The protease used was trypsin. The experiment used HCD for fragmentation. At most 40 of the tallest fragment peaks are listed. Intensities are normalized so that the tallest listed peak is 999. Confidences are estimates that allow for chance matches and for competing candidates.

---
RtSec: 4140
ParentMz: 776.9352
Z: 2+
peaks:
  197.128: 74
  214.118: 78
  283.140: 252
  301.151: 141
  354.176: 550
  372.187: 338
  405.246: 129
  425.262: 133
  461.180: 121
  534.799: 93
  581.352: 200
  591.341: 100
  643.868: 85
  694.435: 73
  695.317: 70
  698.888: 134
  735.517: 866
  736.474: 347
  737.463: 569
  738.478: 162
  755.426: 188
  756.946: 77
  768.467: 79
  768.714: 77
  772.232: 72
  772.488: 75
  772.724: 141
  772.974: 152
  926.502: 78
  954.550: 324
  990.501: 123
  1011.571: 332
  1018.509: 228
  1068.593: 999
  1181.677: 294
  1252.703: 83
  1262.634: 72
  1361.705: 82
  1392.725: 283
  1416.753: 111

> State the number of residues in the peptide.
It has 15 residues.

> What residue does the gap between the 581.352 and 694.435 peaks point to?
The gap is 113.083, which matches leucine or isoleucine (L/I), residue mass 113.084.

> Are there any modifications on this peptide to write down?
Yes, modified as follows: carbamylation on the N-terminus.

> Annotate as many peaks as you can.
425.26 = y3 | 581.35 = y5 | 694.44 = y6 | 954.55 = y8 | 1011.57 = y9 | 1068.59 = y10 | 534.80 = y10++ | 1181.68 = y11 | 591.34 = y11++ | 1252.70 = y12 | 698.89 = y14++ | 214.12 = b2 | 301.15 = b3 | 372.19 = b4 | 283.14 = b3-H2O | 354.18 = b4-H2O

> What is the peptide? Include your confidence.
(carb)-LGSALGGPYLGVHLR [99%]